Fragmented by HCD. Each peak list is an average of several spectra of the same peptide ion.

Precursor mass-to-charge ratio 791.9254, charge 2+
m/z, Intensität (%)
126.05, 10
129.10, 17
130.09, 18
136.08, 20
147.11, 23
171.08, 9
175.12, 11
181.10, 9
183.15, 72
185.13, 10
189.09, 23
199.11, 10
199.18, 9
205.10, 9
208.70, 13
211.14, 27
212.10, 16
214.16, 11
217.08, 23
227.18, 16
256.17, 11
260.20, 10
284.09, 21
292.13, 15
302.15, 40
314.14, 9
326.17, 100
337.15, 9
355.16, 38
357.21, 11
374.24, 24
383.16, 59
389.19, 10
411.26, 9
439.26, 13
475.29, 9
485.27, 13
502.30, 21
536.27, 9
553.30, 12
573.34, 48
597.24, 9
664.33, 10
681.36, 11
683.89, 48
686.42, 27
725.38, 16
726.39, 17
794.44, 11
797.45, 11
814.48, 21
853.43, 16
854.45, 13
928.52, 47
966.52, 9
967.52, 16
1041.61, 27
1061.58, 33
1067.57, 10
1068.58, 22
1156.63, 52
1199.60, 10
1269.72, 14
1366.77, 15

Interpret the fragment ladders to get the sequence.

Precursor record: m/z 791.9254 | charge 2+ | neutral mass 1581.836 Da.

Start at 19.018 (water plus a proton) and follow the y series from the C-terminus:
y1 147.11: +128.09 = K
y2 260.20: +113.09 = L/I
y3 374.24: +114.04 = N
y4 502.30: +128.06 = Q
y5 573.34: +71.04 = A
y6 686.42: +113.08 = L/I
y7 814.48: +128.06 = Q
y8 928.52: +114.04 = N
y9 1041.61: +113.09 = L/I
y10 1156.63: +115.02 = D
y11 1269.72: +113.09 = L/I
y12 1366.77: +97.05 = P
Step from the last y ion to MH+: 216.07 = a gap, perhaps C + L/I, or D + T, or E + S

b-ion ladder, read starting at the N-terminus, from a single proton (1.007):
b2 217.08: +216.07 = a gap, perhaps D + T, or E + S
b3 314.14: +97.06 = P

Together the steps give [216.07]PLDLNQLAQNLK, with each open stretch written as its mass. Read L as L or I.

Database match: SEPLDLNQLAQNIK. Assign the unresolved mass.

- SE: calculated 216.075, observed 216.07
Whole peptide: calculated 1581.836 Da, measured 1581.836.

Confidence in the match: almost certain
Fragment ions:
147.11,y1
260.20,y2
374.24,y3
502.30,y4
573.34,y5
686.42,y6
814.48,y7
928.52,y8
1041.61,y9
1156.63,y10
1269.72,y11
1366.77,y12
683.89,y12^2
217.08,b2
314.14,b3
129.10,y1-H2O
130.09,y1-NH3
357.21,y3-NH3
485.27,y4-NH3
797.45,y7-NH3
189.09,a2
326.17,internal PLD
439.26,internal PLDL
553.30,internal PLDLN
681.36,internal PLDLNQ